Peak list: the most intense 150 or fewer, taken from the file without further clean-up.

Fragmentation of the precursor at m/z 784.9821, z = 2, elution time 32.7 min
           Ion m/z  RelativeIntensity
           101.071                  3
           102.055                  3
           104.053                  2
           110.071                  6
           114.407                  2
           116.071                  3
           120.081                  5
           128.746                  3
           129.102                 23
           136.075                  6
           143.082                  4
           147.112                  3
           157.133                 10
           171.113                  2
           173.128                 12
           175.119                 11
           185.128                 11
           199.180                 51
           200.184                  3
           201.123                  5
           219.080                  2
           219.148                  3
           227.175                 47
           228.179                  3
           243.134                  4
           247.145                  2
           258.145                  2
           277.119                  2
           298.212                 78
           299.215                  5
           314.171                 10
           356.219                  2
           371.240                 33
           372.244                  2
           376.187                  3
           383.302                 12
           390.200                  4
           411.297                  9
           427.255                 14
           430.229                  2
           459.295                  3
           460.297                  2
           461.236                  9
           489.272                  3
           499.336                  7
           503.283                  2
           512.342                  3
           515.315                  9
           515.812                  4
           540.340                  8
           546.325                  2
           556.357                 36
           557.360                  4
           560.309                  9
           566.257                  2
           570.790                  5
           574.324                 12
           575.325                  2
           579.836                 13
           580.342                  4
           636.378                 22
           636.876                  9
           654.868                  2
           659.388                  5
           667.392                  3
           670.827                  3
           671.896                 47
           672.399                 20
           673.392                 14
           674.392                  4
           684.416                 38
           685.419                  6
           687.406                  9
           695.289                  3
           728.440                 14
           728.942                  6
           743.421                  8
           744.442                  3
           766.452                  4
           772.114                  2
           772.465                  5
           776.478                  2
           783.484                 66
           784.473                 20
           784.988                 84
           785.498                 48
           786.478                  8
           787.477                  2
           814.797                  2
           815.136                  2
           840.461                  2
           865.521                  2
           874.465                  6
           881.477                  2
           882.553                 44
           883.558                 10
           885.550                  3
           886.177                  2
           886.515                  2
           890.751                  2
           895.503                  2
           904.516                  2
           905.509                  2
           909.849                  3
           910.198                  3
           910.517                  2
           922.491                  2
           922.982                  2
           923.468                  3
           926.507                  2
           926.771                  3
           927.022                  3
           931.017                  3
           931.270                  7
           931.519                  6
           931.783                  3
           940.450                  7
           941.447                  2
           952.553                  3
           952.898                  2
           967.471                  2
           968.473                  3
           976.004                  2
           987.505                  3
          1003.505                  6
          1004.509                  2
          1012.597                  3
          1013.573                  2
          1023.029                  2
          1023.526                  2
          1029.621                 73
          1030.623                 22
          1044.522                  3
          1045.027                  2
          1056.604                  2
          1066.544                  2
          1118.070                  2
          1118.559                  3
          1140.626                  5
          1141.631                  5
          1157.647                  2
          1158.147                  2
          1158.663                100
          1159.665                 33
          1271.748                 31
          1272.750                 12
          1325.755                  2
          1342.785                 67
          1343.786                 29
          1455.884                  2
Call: IIAIEFVVQGKPVR [99%]
PTMs: none; Backbone bonds with an ion: 11 of 13; Protein match: Arginine biosynthesis bifunctional protein ArgJ (argJ, B2UKZ7); Residues: 164-177; Observed mass: 1567.950 Da; Stretches of unproven order: P12-V13
Fragment assignments:
Q immonium: 101.071
E immonium: 102.055
F immonium: 120.081
IA-CO internal: 157.133
y(1): 175.119
IA internal: 185.128
a(2): 199.180
a(2) isotope: 200.184
FV-CO internal: 219.148
b(2): 227.175
b(2) isotope: 228.179
IE internal: 243.134
FV internal: 247.145
EF internal: 277.119
b(3): 298.212
b(3) isotope: 299.215
AIE internal: 314.171
y(3): 371.240
y(3) isotope: 372.244
EFV internal: 376.187
a(4): 383.302
IEF internal: 390.200
b(4): 411.297
IAIE internal: 427.255
AIEF internal: 461.236
IEFV internal: 489.272
y(4): 499.336
a(5): 512.342
y(9)^2: 515.315
y(9)^2 isotope: 515.812
b(5): 540.340
y(5): 556.357
y(5) isotope: 557.360
y(10)^2: 579.836
y(10)^2 isotope: 580.342
y(11)^2: 636.378
y(11)^2 isotope: 636.876
y(6)-NH3: 667.392
y(12)^2: 671.896
y(12)^2 isotope: 672.399
y(6): 684.416
y(6) isotope: 685.419
b(6): 687.406
y(13)^2: 728.440
y(13)^2 isotope: 728.942
y(7)-NH3: 766.452
y(8)-NH3: 865.521
y(8): 882.553
y(8) isotope: 883.558
b(8): 885.550
y(9)-NH3: 1012.597
y(9): 1029.621
y(9) isotope: 1030.623
y(10)-NH3: 1141.631
y(10): 1158.663
y(10) isotope: 1159.665
y(11): 1271.748
y(11) isotope: 1272.750
y(12)-NH3: 1325.755
y(12): 1342.785
y(12) isotope: 1343.786

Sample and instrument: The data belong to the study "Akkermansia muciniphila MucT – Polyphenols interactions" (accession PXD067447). Sample source (organism): Akkermansia muciniphila ATCC BAA-835. The sample: strain: MucT (ATCC BAA-835); material: cells; medium: basal medium; treatment: vehicle control; time: 12 h. The enzyme used for digestion was trypsin. Instrument used: Orbitrap Exploris 480. Fragmentation used: HCD.